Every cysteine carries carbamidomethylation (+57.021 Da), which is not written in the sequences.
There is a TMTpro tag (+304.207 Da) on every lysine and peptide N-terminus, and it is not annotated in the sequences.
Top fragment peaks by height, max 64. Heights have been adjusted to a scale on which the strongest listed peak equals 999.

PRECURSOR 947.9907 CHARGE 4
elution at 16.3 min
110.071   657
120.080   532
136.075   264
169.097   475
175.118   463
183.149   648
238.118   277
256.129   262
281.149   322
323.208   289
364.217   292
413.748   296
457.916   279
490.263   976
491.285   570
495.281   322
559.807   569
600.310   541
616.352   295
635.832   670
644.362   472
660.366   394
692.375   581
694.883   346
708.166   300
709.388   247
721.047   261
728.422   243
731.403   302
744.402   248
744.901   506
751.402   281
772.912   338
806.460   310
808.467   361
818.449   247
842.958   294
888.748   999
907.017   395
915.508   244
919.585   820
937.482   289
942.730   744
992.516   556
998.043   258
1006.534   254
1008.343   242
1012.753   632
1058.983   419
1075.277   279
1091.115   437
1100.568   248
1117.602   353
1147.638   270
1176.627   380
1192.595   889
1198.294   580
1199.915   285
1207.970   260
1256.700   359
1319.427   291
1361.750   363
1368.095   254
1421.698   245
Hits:
#1 VHWVYQLGEAGPAVLSIDEDIGEQFAAVSLDR [probable]
Modified residues: only the fixed ones | Elemental formula: C165[13C]7H263N41[15N]2O53 | Calculated mass: 3787.9382 Da | Protein match: Laminin subunit alpha-5 (LAMA5, O15230) | Position in protein: 2804-2835 | Organism: Homo sapiens | Measured neutral mass: 3787.934 Da
Marked peaks: 175.118 = y1 +R; 490.263 = y4 +SLD; 660.366 = y6 +AV; 731.403 = y7 +A; 1006.534 = y9 +QF; 1192.595 = y11 +GE; 364.217 = b3++ +VHW; 413.748 = b4++ +V; 495.281 = b5++ +Y; 1117.602 = b6 +Q; 644.362 = b8++ +LG; 744.402 = b10++ +EA; 772.912 = b11++ +G; 998.043 = b16-NH3++; 110.071 = immonium H; 120.080 = immonium F; 136.075 = immonium Y

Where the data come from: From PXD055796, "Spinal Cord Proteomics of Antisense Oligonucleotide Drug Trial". Source species: Homo sapiens. Proteolytic enzyme: trypsin. These are HCD spectra acquired on Orbitrap Astral.